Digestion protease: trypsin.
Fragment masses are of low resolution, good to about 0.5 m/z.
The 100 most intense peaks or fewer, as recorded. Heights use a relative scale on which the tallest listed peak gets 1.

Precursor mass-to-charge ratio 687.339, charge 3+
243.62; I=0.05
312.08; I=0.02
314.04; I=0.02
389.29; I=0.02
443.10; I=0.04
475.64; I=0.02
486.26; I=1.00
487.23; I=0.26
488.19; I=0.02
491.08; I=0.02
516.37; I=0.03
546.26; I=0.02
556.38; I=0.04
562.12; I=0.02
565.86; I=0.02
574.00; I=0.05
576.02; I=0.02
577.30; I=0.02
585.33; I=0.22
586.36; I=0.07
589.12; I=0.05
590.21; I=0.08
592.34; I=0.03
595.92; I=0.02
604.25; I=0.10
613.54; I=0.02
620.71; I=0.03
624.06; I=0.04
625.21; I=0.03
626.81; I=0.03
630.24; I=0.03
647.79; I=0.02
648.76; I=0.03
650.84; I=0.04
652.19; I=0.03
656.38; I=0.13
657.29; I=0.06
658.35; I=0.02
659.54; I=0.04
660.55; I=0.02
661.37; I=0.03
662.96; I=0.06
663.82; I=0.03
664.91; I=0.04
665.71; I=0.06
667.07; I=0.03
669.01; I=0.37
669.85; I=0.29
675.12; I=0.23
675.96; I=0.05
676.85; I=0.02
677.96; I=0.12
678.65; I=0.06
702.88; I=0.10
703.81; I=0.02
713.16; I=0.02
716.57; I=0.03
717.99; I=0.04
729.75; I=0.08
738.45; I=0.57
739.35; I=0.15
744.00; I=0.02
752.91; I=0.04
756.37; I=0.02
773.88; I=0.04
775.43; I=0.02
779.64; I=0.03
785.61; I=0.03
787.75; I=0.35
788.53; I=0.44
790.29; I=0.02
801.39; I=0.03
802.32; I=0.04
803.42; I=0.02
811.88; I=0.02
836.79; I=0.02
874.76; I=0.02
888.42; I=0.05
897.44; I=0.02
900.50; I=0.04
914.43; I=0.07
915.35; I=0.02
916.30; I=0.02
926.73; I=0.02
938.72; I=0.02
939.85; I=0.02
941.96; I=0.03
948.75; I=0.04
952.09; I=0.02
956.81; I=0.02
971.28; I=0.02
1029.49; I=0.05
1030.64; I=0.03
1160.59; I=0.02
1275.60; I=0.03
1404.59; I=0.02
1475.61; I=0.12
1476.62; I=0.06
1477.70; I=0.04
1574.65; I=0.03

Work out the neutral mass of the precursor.
2058.995 Da, calculated as (m/z − 1.00728) × 3.

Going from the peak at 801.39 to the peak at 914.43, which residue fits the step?
The gap is 113.04, which matches leucine or isoleucine (L/I), residue mass 113.08.

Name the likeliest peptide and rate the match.
* LAEELMNLDMDEAVPLTR: 99%

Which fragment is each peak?
mz,ion
486.26,y4+
738.45,b13++
787.75,b14++
487.23,y4+ 13C
585.33,y5+
656.38,y6+
1475.61,b13+
702.88,b12++
729.75,b13-H2O++ or b13-NH3++
586.36,y5+ 13C
914.43,b8+
657.29,y6+ 13C
1476.62,b13+ 13C
1029.49,b9+
556.38,b5+
900.50,y8+
443.10,b4+
752.91,y13++
801.39,b7+
1574.65,b14+
630.24,y11++
516.37,y9++
1030.64,b9+ 13C
1275.60,b11+
389.29,y3+
897.44,b8-NH3+
1404.59,b12+
1160.59,b10+
915.35,b8+ 13C